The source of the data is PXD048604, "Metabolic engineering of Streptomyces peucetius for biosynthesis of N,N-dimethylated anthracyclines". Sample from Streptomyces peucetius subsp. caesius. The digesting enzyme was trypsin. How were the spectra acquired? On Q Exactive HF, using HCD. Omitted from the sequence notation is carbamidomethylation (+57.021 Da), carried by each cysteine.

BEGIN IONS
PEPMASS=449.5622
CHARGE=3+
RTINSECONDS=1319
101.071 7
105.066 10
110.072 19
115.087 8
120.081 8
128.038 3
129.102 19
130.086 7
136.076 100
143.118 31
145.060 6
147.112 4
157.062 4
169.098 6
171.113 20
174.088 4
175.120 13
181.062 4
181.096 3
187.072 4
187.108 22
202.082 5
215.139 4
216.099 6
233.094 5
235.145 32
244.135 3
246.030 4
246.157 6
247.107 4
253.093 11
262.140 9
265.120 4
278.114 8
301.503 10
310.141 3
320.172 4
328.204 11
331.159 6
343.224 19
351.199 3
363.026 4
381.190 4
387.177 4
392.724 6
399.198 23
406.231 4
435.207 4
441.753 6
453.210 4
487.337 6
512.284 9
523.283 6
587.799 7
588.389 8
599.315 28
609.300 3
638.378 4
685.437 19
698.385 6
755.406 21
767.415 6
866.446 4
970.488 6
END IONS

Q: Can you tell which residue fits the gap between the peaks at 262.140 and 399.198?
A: The gap amounts to 137.058; the matching residue is histidine (H) at residue mass 137.059.

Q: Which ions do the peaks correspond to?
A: 147.112 -> y1 +K; 262.140 -> y2 +D; 399.198 -> y3 +H; 512.284 -> y4 +I; 599.315 -> y5 +S; 698.385 -> y6 +V; 755.406 -> y7 +G; 970.488 -> y9 +SQ; 129.102 -> y1-H2O; 130.086 -> y1-NH3; 381.190 -> y3-H2O; 866.446 -> y8-NH3; 235.145 -> a2; 169.098 -> internal VS-H2O; 174.088 -> internal NS-CO; 187.108 -> internal VS; 202.082 -> internal NS; 216.099 -> internal SQ; 253.093 -> internal HD; 278.114 -> internal YN; 453.210 -> internal SIHD; 101.071 -> immonium Q; 110.072 -> immonium H; 136.076 -> immonium Y

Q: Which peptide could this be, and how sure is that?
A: VYNSQGVSIHDK
Estimated confidence: near certain